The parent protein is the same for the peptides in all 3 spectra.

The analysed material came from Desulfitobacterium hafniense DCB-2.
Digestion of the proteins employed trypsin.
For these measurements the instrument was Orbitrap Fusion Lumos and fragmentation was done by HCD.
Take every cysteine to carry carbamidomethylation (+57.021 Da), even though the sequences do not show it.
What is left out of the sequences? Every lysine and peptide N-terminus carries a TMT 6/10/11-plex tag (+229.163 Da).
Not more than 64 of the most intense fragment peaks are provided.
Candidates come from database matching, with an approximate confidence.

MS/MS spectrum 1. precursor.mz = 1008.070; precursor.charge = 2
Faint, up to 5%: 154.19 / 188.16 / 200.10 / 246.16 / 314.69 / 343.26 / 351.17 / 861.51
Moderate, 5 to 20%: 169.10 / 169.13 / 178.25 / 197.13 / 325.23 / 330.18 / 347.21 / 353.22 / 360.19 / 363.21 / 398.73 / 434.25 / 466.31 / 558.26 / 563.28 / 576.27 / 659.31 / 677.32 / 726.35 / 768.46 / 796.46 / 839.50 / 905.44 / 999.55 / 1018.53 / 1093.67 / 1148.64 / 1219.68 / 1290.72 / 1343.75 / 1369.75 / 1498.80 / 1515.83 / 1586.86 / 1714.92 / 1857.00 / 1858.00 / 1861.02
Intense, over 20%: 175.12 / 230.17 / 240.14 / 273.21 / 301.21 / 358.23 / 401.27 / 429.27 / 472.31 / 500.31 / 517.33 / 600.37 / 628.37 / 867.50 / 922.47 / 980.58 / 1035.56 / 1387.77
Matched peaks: 175.12 y1+, 246.16 y2+, 347.21 y3+, 563.28 y5+, 726.35 y6+, 922.47 y8+, 1035.56 y9+, 1148.64 y10+, 1219.68 y11+, 1290.72 y12+, 1387.77 y13+, 1515.83 y14+, 1586.86 y15+, 1714.92 y17+, 301.21 b1+, 358.23 b2+, 429.27 b3+, 500.31 b4+, 628.37 b5+, 796.46 b7+, 867.50 b8+, 980.58 b9+, 1093.67 b10+, 330.18 y3-NH3+, 905.44 y8-NH3+, 1018.53 y9-NH3+, 1369.75 y13-H2O+, 1498.80 y14-NH3+, 273.21 a1+, 401.27 a3+, 472.31 a4+, 600.37 a5+, 768.46 a7+, 839.50 a8+, 999.55 precursor-NH3++, 169.10 int PA, 169.13 int PV-CO, 197.13 int PV, 200.10 int AQ, 240.14 int PAA, 353.22 int PAAI, 360.19 int PVY, 466.31 int PAAIL, 576.27 int PVYSE, 677.32 int PVYSET, 230.17 intact tag
Match: AGAAQPAAILPVYSETAR, firm, 99%

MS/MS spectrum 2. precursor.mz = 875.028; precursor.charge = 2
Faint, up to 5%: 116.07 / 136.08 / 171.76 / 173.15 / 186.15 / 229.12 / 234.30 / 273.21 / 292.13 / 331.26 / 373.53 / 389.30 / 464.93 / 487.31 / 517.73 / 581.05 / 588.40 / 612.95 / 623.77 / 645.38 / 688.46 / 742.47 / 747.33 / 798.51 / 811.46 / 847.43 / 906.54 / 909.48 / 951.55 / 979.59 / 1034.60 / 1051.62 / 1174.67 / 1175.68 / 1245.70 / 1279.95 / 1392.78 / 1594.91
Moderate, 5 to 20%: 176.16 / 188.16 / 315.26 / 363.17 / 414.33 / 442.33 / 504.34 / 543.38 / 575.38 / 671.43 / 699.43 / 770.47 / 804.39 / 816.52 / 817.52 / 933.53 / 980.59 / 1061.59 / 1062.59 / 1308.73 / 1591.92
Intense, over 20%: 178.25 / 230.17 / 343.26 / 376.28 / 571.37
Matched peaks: 376.28 y1+, 504.34 y2+, 575.38 y3+, 688.46 y4+, 816.52 y5+, 979.59 y6+, 343.26 b1+, 442.33 b2+, 571.37 b3+, 699.43 b4+, 770.47 b5+, 933.53 b6+, 1061.59 b7+, 1174.67 b8+, 487.31 y2-NH3+, 671.43 y4-NH3+, 315.26 a1+, 414.33 a2+, 543.38 a3+, 742.47 a5+, 229.12 int VE, 292.13 int YQ, 363.17 int QAY, 136.08 imm Y, 230.17 intact tag, 817.52 y5+ M+1, 980.59 y6+ M+1, 1175.68 b8+ M+1
Match: LVEQAYQLAQK, firm, 99%

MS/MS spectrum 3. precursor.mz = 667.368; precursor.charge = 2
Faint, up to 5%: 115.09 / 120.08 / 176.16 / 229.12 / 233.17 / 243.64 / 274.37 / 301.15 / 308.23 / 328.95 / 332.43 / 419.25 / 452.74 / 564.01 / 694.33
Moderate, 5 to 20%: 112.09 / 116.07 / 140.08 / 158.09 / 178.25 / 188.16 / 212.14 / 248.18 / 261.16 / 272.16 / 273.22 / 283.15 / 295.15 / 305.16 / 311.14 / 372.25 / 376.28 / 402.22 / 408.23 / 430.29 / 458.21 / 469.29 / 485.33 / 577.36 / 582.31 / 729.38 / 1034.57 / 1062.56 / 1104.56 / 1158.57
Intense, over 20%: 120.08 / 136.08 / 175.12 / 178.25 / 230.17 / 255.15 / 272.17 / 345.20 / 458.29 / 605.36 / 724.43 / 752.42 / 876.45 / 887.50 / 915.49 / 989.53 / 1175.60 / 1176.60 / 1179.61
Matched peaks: 175.12 y1+, 272.17 y2+, 419.25 y3+, 582.31 y4+, 729.38 y5+, 876.45 y6+, 989.53 y7+, 345.20 b1+, 458.29 b2+, 605.36 b3+, 752.42 b4+, 915.49 b5+, 1062.56 b6+, 158.09 y1-NH3+, 255.15 y2-NH3+, 402.22 y3-NH3+, 283.15 y4-NH3++, 430.29 a2+, 577.36 a3+, 724.43 a4+, 887.50 a5+, 1034.57 a6+, 233.17 int LF-CO, 261.16 int LF, 295.15 int FF, 311.14 int FY, 408.23 int LFF, 458.21 int FFY, 112.09 imm R-NH3, 120.08 imm F, 136.08 imm Y, 230.17 intact tag
Match: DLFFYFPR, firm, 99%

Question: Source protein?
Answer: ATP-dependent DNA helicase RecG (Dhaf_3834, B8FS62).

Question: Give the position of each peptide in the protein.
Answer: DLFFYFPR (169-176), AGAAQPAAILPVYSETAR (268-285), LVEQAYQLAQK (768-778).

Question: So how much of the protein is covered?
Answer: Of the 805 residues in the protein, the peptides cover 37, or 5%.